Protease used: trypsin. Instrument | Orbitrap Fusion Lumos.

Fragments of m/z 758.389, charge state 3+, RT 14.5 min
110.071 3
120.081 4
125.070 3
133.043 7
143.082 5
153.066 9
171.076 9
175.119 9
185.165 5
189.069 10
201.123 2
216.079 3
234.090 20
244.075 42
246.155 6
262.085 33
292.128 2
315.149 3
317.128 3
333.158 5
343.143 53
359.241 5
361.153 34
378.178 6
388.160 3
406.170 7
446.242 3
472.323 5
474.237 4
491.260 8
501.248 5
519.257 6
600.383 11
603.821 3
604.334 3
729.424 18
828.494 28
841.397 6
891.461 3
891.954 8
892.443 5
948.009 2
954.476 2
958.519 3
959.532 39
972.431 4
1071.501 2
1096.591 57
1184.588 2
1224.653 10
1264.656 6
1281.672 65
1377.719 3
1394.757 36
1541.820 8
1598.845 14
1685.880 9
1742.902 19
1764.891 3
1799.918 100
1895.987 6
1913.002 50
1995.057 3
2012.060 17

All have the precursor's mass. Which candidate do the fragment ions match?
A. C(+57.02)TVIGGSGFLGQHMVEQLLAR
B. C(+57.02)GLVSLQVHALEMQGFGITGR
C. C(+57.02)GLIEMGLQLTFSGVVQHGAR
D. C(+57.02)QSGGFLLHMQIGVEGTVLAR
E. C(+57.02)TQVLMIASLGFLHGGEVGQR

A - C(+57.02)TVIGGSGFLGQHMVEQLLAR. Matched b and y ions: 22 for A, 1 for B, 2 for C, 3 for D and 4 for E.

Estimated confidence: confident
Ions assigned:
175.119 → y1
246.155 → y2
359.241 → y3
472.323 → y4
600.383 → y5
729.424 → y6
828.494 → y7
959.532 → y8
1096.591 → y9
1224.653 → y10
1281.672 → y11
1394.757 → y12
1541.820 → y13
1598.845 → y14
1685.880 → y15
1742.902 → y16
1799.918 → y17
1913.002 → y18
2012.060 → y19
262.085 → b2
361.153 → b3
474.237 → b4
603.821 → y10-H2O++
1264.656 → y11-NH3
1377.719 → y12-NH3
891.461 → y17-H2O++
891.954 → y17-NH3++
1895.987 → y18-NH3
1995.057 → y19-NH3
244.075 → b2-H2O
343.143 → b3-H2O
133.043 → a1
234.090 → a2
333.158 → a3
446.242 → a4
201.123 → int. TV
292.128 → int. SGF
110.071 → Imm-H
120.081 → Imm-F